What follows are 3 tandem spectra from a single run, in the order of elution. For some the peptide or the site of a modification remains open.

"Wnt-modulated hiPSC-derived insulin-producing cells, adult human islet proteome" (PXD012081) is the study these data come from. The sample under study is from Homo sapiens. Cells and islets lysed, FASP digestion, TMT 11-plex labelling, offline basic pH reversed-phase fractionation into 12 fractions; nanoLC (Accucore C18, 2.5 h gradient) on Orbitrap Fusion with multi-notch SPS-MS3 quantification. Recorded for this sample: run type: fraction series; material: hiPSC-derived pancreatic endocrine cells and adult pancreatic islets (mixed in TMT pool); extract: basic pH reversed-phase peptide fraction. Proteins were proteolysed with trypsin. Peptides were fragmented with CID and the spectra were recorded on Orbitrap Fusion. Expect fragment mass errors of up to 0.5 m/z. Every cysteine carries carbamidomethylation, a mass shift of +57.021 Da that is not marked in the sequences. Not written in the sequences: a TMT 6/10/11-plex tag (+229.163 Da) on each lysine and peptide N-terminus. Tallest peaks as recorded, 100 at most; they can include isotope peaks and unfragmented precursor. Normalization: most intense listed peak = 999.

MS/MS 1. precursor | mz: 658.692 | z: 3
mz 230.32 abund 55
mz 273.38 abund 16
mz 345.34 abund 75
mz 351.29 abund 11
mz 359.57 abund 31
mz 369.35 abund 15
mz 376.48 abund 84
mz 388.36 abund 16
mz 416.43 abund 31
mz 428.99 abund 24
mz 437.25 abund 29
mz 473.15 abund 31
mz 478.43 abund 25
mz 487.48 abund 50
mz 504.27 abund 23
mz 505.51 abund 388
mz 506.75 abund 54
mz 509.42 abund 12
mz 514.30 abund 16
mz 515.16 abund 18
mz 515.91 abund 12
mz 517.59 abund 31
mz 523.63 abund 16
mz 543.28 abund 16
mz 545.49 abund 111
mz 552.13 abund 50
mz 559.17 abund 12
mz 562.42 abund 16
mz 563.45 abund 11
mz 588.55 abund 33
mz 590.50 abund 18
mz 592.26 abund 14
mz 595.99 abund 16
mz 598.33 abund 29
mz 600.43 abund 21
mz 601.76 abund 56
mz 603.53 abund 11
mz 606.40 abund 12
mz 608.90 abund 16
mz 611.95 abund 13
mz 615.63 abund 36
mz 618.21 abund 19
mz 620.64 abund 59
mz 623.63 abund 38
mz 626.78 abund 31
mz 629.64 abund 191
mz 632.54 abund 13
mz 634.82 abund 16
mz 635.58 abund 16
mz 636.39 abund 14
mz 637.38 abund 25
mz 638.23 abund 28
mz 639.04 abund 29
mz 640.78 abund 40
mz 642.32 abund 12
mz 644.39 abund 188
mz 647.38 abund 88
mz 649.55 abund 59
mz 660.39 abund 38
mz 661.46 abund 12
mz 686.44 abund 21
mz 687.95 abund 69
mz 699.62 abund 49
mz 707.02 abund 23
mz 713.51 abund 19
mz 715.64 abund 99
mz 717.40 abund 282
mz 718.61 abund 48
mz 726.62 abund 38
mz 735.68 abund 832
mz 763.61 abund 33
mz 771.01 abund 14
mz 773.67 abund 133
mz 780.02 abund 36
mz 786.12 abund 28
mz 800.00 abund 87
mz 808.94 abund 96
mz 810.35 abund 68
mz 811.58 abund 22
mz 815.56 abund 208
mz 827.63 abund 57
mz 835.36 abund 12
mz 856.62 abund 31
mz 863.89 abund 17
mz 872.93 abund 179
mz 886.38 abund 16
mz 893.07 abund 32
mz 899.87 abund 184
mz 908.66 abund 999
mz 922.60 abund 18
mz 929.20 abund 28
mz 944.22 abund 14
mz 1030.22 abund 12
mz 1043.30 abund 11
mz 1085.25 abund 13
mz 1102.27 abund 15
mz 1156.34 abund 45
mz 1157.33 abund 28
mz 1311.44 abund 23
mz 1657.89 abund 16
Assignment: DAEDIVGTARPDEK - confident
Cleavage: one end was not made by the enzyme; Residues the ladder does not order: D4-I5, G7-T8, A9-R10, P11-D12
Marked peaks: 345.34 (b1); 376.48 (y1); 416.43 (b2); 473.15 (y6^2); 487.48 (y2-H2O); 505.51 (y2); 517.59 (a3); 545.49 (b3); 601.76 (y9^2); 629.64 (b10^2); 699.62 (y4-H2O); 715.64 (y11^2); 717.40 (y4); 726.62 (b12-H2O^2); 735.68 (b12^2); 773.67 (b5); 780.02 (y12^2); 800.00 (b13^2); 815.56 (y13^2); 856.62 (y5-NH3); 872.93 (b6)

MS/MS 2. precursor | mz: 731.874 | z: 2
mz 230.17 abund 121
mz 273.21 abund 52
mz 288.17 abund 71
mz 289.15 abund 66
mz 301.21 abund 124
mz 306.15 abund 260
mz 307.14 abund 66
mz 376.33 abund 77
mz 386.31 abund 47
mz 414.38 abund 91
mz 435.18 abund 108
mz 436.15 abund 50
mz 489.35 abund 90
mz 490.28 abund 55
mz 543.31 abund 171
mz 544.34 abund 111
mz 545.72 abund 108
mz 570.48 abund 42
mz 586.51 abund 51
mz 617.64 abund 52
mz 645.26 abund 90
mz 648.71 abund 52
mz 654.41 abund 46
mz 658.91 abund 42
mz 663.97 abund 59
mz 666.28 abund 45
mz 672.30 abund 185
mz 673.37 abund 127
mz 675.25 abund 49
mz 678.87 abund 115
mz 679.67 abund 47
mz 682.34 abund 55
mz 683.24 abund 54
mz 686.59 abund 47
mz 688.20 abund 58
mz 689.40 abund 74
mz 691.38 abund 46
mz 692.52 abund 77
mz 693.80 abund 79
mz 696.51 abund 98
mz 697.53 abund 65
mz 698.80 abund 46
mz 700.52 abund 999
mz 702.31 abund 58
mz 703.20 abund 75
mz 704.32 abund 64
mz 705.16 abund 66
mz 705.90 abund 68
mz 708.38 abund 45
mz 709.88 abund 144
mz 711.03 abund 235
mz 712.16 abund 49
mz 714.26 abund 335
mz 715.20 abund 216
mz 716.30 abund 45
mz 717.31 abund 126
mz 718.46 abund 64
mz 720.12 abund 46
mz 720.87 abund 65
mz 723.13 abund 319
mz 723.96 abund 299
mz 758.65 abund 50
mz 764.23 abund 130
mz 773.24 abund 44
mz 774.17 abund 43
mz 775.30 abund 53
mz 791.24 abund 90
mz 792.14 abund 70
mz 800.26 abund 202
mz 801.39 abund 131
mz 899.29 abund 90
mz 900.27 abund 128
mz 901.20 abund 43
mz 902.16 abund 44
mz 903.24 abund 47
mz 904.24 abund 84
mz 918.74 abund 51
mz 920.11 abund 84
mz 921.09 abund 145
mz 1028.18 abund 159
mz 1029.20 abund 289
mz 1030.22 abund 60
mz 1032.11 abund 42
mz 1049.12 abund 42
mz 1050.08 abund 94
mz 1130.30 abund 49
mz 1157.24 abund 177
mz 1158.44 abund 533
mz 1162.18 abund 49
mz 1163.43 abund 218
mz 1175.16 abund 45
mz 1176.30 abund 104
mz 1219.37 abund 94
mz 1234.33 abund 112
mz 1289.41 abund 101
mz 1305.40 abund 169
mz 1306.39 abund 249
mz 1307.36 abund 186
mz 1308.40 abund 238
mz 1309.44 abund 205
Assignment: ALEQ(deam)QVEEMR - fairly confident / ALEQQ(deam)VEEMR - doubtful
Positional isomers that this scan does not fully resolve.
Residues the ladder does not order: M9-R10
Marked peaks, assuming the first: 273.21 (a1); 301.21 (b1); 306.15 (y2); 386.31 (a2); 414.38 (b2); 435.18 (y3); 543.31 (b3); 645.26 (y5-H2O); 672.30 (b4); 723.13 (precursor-H2O^2); 773.24 (y6-H2O); 791.24 (y6); 800.26 (b5); 801.39 (b5 M+1); 899.29 (b6); 903.24 (y7-NH3); 920.11 (y7)

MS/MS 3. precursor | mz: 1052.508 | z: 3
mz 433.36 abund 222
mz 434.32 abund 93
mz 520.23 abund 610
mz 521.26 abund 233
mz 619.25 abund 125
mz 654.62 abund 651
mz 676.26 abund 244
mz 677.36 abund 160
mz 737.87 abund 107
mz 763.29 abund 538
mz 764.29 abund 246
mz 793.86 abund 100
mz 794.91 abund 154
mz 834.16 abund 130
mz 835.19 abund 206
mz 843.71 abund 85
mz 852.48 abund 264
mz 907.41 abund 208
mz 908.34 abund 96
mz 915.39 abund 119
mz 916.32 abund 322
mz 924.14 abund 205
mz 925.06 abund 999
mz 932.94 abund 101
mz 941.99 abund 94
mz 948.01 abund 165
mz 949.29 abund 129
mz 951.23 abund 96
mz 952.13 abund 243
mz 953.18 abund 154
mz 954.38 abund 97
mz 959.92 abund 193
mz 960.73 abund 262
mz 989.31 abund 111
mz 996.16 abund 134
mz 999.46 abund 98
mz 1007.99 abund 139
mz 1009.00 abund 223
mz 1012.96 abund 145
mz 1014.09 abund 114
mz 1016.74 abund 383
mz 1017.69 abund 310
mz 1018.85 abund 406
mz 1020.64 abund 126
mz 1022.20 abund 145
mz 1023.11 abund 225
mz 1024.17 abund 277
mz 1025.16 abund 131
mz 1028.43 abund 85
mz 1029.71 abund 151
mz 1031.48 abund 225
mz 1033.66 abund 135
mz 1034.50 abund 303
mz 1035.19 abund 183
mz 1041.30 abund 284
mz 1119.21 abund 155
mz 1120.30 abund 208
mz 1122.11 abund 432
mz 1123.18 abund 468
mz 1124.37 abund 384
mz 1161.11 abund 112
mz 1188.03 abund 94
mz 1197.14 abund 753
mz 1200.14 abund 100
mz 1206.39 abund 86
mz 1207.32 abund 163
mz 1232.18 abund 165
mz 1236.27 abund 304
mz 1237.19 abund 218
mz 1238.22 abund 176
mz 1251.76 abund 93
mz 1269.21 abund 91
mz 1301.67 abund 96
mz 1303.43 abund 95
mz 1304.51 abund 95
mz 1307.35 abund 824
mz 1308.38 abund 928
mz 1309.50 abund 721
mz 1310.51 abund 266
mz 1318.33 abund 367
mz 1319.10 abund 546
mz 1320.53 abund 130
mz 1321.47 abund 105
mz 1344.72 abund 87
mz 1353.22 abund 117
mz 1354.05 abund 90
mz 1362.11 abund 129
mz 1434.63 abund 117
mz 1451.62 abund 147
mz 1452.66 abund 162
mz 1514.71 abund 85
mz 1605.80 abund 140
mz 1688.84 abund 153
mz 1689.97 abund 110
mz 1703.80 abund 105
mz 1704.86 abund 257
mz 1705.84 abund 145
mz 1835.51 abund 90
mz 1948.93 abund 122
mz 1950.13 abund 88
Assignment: SNCCNSAVNAPSLVMNSGNN(deam)ASGVSGK - doubtful / SN(deam)CCNSAVNAPSLVMNSGNNASGVSGK - doubtful / SNCCN(deam)SAVNAPSLVMNSGNNASGVSGK - doubtful / SNCCNSAVNAPSLVMN(deam)SGNNASGVSGK - doubtful
Positional isomers that this scan does not fully resolve.
Marked peaks, assuming the first: 520.23 (y3); 521.26 (y3 M+1); 619.25 (y4); 676.26 (y5); 763.29 (y6); 764.29 (y6 M+1); 793.86 (b13-H2O^2); 834.16 (y7); 852.48 (b14^2); 925.06 (y17^2); 949.29 (y8); 952.13 (b6); 953.18 (b6 M+1); 960.73 (y18^2); 1018.85 (b17^2); 1023.11 (b7); 1120.30 (y10); 1122.11 (b8); 1188.03 (b21-H2O^2); 1197.14 (b21^2); 1207.32 (y11); 1236.27 (b9); 1237.19 (b9 M+1); 1269.21 (b23^2); 1303.43 (y12-H2O); 1304.51 (y12-NH3); 1307.35 (b10); 1318.33 (b24^2); 1362.11 (b25^2); 1452.66 (y13); 1703.80 (b14)